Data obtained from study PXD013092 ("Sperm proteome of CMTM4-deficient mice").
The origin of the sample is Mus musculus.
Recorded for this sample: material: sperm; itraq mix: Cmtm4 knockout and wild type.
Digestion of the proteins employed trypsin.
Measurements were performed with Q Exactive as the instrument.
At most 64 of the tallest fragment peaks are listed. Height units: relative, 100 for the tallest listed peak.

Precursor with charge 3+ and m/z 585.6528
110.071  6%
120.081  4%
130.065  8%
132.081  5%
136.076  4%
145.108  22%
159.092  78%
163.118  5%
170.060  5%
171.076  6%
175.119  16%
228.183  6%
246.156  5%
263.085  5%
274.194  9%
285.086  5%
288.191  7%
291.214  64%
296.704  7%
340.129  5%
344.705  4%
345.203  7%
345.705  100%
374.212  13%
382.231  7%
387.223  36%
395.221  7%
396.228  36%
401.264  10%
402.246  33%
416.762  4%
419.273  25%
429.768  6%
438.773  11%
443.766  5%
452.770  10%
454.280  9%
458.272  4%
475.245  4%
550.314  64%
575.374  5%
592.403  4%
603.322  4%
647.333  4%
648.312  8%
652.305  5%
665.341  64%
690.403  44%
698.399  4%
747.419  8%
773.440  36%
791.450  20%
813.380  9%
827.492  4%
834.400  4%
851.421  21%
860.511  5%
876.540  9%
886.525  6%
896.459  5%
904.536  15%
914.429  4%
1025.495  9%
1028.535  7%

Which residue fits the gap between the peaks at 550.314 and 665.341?
The gap comes to 115.027. The residue that fits is asparagine (N) with deamidation, residue mass 115.027.

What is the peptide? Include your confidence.
(itraq4)-K(itraq4)SADTLWN(deam)MQK(itraq4)
How sure: high, 99%

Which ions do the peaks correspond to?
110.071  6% unknown
120.081  4% unknown
130.065  8% unknown
132.081  5% unknown
136.076  4% unknown
145.108  22% cleaved tag
159.092  78% W immonium
163.118  5% unknown
170.060  5% unknown
171.076  6% unknown
175.119  16% unknown
228.183  6% unknown
246.156  5% unknown
263.085  5% unknown
274.194  9% unknown
285.086  5% unknown
288.191  7% b3^2
291.214  64% y1
296.704  7% unknown
340.129  5% unknown
344.705  4% unknown
345.203  7% unknown
345.705  100% b4^2
374.212  13% unknown
382.231  7% unknown
387.223  36% b5-H2O^2
395.221  7% unknown
396.228  36% b5^2
401.264  10% y2-H2O
402.246  33% y2-NH3
416.762  4% unknown
419.273  25% y2
429.768  6% unknown
438.773  11% unknown
443.766  5% b6-H2O^2
452.770  10% b6^2
454.280  9% unknown
458.272  4% unknown
475.245  4% unknown
550.314  64% y3
575.374  5% b3
592.403  4% unknown
603.322  4% b8^2
647.333  4% y4-H2O
648.312  8% y4-NH3
652.305  5% unknown
665.341  64% y4
690.403  44% b4
698.399  4% unknown
747.419  8% unknown
773.440  36% b5-H2O
791.450  20% b5
813.380  9% unknown
827.492  4% unknown
834.400  4% y5-NH3
851.421  21% y5
860.511  5% unknown
876.540  9% a6
886.525  6% b6-H2O
896.459  5% unknown
904.536  15% b6
914.429  4% unknown
1025.495  9% unknown
1028.535  7% unknown

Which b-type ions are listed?
b3, b4, b5, b6 and b8.

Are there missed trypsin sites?
The number of missed sites is 1: after K1.